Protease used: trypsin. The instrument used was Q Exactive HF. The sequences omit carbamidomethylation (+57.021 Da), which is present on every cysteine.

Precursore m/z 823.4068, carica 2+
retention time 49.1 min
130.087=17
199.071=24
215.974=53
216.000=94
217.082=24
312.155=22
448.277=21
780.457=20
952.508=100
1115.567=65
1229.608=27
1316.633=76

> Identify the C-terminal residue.
K = lysine.

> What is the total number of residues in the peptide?
Residue count: 15.

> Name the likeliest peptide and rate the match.
1. ESISNYGDGFKTSLK | 99%

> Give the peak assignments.
y(1)-NH3 130.087; b(2)-H2O 199.071; b(2) 217.082; b(3)-H2O 312.155; y(4) 448.277; y(7) 780.457; y(9) 952.508; y(10) 1115.567; y(11) 1229.608; y(12) 1316.633